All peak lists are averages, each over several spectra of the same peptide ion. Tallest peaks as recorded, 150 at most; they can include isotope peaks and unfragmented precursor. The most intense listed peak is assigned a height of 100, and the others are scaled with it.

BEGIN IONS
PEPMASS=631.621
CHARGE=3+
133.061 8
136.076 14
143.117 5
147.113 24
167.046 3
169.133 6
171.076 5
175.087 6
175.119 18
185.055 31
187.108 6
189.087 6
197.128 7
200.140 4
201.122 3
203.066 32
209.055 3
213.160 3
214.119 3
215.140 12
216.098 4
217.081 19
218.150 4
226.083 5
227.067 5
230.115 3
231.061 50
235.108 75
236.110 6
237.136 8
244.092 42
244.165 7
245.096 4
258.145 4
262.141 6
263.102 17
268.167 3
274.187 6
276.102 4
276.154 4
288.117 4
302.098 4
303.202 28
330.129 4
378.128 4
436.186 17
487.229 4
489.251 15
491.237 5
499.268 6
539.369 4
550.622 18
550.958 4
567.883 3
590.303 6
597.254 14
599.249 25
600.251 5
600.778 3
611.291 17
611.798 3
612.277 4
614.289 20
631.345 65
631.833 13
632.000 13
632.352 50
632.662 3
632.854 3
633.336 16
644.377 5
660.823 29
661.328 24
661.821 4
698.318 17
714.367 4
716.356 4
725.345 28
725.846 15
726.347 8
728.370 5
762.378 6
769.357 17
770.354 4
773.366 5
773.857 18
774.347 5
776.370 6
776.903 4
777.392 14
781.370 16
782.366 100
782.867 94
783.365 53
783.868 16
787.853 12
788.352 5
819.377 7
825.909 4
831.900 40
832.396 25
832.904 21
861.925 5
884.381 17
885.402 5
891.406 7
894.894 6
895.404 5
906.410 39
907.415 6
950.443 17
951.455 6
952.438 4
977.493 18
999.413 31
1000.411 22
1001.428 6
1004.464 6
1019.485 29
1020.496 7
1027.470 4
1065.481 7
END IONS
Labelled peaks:
| m/z | ion |
|---|---|
| 147.113 | y(1) +K |
| 303.202 | y(3) +GV |
| 633.336 | y(6) +C[Carbamidomethyl]GI |
| 762.378 | y(7) +E |
| 950.443 | y(9) +GM |
| 611.291 | y(11)(2+) +RN[Deamidated] |
| 660.823 | y(12)(2+) +V |
| 725.345 | y(13)(2+) +E |
| 782.366 | y(14)(2+) +N |
| 831.900 | y(15)(2+) +V |
| 231.061 | b(2) +DD |
| 330.129 | b(3) +V |
| 773.366 | y(14)-H2O(2+) |
| 773.857 | y(14)-NH3(2+) |
| 203.066 | a(2) |
| 499.268 | int NEVR |
| 611.798 | y(11)(2+) iso1 |
| 661.328 | y(12)(2+) iso1 |
| 661.821 | y(12)(2+) iso2 |
| 725.846 | y(13)(2+) iso1 |
| 726.347 | y(13)(2+) iso2 |
| 774.347 | y(14)-NH3(2+) iso1 |
| 782.867 | y(14)(2+) iso1 |
| 783.365 | y(14)(2+) iso2 |
| 783.868 | y(14)(2+) iso3 |
| 832.396 | y(15)(2+) iso1 |
| 832.904 | y(15)(2+) iso2 |
| 951.455 | y(9) iso1 |
Candidate: DDVNEVRN[Deamidated]GMEC[Carbamidomethyl]GIGVK [99%]
Formula: C75H125N23O30S2
Calculated monoisotopic mass: 1891.8404 Da
Bond coverage: 10 of 16
Residues the ladder does not order: R7-N8, G9-M10, C12-I14, G15-V16

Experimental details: organism=Escherichia coli. The method of fragmentation was HCD.